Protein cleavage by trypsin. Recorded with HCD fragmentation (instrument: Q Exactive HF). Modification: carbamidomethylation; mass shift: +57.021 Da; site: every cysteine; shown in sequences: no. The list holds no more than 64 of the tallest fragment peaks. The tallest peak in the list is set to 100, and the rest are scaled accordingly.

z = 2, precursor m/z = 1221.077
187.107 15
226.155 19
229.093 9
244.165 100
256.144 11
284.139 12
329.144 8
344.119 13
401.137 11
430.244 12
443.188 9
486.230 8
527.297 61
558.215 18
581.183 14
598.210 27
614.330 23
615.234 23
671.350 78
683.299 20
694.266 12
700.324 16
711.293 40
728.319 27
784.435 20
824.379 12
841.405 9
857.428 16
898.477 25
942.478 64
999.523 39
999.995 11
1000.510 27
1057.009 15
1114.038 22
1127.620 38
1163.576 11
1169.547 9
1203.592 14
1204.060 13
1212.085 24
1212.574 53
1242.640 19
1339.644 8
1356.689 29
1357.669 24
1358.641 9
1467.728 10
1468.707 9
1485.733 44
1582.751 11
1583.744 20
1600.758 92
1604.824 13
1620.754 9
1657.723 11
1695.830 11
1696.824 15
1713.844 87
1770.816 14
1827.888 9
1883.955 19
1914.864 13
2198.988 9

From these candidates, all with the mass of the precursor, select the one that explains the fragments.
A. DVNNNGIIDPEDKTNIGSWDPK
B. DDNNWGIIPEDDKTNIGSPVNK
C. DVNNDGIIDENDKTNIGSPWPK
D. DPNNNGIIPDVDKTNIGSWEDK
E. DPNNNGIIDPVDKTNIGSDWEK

It's C: DVNNDGIIDENDKTNIGSPWPK. b and y ions matched in the spectrum: 8 for A, 1 for B, 30 for C, 1 for D and 1 for E.

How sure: 0.99
Explained peaks: 244.165 y2, 430.244 y3, 527.297 y4, 614.330 y5, 671.350 y6, 784.435 y7, 898.477 y8, 999.523 y9, 1127.620 y10, 1242.640 y11, 1356.689 y12, 1485.733 y13, 1600.758 y14, 1713.844 y15, 857.428 y15²⁺, 1883.955 y17, 942.478 y17²⁺, 999.995 y18²⁺, 1057.009 y19²⁺, 1114.038 y20²⁺, 1163.576 y21²⁺, 329.144 b3, 443.188 b4, 558.215 b5, 615.234 b6, 728.319 b7, 841.405 b8, 1657.723 b15, 1770.816 b16, 1914.864 b18, 226.155 y2-H2O, 1467.728 y13-H2O, 1468.707 y13-NH3, 1582.751 y14-H2O, 1583.744 y14-NH3, 1695.830 y15-H2O, 1696.824 y15-NH3, 598.210 b6-NH3, 711.293 b7-NH3, 824.379 b8-NH3, 187.107 a2, 700.324 a7, 1212.085 parent-H2O²⁺, 1212.574 parent-NH3²⁺, 229.093 NN internal, 256.144 PW-CO internal, 284.139 PW internal, 344.119 NND internal